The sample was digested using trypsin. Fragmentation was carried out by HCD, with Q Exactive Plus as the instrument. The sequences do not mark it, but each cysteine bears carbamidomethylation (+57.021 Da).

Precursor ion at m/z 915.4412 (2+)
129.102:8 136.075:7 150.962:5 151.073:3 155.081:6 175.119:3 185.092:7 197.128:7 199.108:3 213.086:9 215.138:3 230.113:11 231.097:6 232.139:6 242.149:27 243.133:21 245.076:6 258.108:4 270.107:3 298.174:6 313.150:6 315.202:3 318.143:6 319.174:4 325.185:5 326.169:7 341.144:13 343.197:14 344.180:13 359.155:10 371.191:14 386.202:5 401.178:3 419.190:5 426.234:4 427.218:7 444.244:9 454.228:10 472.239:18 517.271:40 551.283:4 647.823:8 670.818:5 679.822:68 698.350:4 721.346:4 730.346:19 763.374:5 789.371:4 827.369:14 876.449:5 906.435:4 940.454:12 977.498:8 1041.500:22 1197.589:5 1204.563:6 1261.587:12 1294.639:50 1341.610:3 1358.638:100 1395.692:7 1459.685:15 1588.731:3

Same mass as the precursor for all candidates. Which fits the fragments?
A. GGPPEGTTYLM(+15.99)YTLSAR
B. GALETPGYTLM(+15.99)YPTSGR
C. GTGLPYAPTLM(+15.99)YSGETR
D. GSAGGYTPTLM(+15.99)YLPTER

Option B.

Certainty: 99%
Peak labels:
175.119  y1
232.139  y2
319.174  y3
517.271  y5
827.369  y7
940.454  y8
1041.500  y9
1204.563  y10
1261.587  y11
1358.638  y12
679.822  y12++
1459.685  y13
730.346  y13++
1588.731  y14
242.149  b3
371.191  b4
472.239  b5
789.371  b8
763.374  y7-CH4SO
876.449  y8-CH4SO
977.498  y9-CH4SO
1197.589  y11-CH4SO
1294.639  y12-CH4SO
1341.610  y12-NH3
647.823  y12-CH4SO++
670.818  y12-H2O++
1395.692  y13-CH4SO
698.350  y13-CH4SO++
721.346  y13-H2O++
454.228  b5-H2O
551.283  b6-H2O
343.197  a4
444.244  a5
906.435  parent-H2O++
155.081  int(PG)
197.128  int(TL-H2O)
199.108  int(TP)
213.086  int(ET-H2O)
215.138  int(TL)
231.097  int(ET)
243.133  int(LE)
318.143  int(PGY)
326.169  int(LET-H2O)
344.180  int(LET)
419.190  int(TPGY)
136.075  immonium Y